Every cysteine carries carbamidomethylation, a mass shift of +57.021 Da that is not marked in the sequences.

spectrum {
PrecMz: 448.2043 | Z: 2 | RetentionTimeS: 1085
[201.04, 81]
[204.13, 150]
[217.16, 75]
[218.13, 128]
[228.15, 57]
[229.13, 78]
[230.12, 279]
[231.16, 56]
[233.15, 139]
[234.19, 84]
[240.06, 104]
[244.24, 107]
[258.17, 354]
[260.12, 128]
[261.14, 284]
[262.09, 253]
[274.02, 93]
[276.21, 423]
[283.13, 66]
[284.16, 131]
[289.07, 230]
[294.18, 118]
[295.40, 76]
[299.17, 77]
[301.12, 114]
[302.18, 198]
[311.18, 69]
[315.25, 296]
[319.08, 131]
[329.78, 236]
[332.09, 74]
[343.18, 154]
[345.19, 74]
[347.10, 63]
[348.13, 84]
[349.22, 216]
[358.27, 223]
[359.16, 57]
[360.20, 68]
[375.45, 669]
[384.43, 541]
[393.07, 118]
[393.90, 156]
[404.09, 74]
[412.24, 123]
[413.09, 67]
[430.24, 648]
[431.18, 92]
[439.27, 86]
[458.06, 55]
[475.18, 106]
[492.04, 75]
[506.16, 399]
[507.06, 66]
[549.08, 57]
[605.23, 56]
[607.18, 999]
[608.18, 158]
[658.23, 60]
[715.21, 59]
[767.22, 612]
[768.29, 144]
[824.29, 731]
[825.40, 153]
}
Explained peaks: y2 +EK (276.21), y4 +MV (506.16), y5 +T (607.18), y6 +C (767.22), y6++ (384.43), y7 +G (824.29), b3 +AGC (289.07), a3 (261.14), y3 or y6-H2O++ (375.45), precursor-H2O++ (439.27), y4 M+1 (507.06), y5 M+1 (608.18), y6 M+1 (768.29), y7 M+1 (825.40)
Match: AGCTMVEK
ID confidence: confident, 99%
Monoisotopic mass: 894.3939 Da
Share of listed intensity explained: 46%
Bond coverage: 5 of 7
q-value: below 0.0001
Neutral mass: 894.394 Da
Residues whose order the peaks leave open: M5-V6, E7-K8

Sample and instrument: This one is from Bacillus subtilis subsp. subtilis NCIB 3610 = ATCC 6051 = DSM 10. Sample conditions: strain: NCIB 3610; material: pellicle biofilm cells; time: 28 h. Peptides were produced with trypsin as the protease. The method of fragmentation was HCD. Low-resolution MS/MS; allow 0.5 m/z on fragment masses.